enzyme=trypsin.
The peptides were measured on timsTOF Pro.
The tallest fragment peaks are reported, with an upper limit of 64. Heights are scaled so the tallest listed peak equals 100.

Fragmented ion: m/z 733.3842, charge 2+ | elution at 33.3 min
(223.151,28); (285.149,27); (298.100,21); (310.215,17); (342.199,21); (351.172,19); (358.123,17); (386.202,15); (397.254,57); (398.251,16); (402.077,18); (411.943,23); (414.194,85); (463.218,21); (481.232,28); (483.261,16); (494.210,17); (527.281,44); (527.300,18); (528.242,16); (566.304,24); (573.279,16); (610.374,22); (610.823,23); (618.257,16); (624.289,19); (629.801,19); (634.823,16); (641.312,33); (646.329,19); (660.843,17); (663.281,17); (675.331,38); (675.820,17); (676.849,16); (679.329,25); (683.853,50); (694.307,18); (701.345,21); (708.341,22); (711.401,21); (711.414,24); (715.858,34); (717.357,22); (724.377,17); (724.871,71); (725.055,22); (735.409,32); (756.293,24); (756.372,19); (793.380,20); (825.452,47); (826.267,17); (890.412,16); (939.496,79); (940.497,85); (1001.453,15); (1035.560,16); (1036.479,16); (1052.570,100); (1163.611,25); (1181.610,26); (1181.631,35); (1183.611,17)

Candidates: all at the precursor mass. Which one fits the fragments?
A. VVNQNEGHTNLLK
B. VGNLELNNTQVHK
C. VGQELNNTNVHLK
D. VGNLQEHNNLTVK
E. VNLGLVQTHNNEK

C fits best.

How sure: near certain, 99%
Ions assigned:
386.202 → a4+
397.254 → y3+
414.194 → b4+
527.281 → b5+
610.374 → y5+
624.289 → b6-NH3+
646.329 → y11-H2O++
675.331 → y12-NH3++
683.853 → y12++
711.414 → y6+
724.377 → precursor-H2O++
724.871 → precursor-NH3++
825.452 → y7+
939.496 → y8+
940.497 → y8+ M+1
1035.560 → y9-NH3+
1052.570 → y9+
1163.611 → y10-H2O+
1181.631 → y10+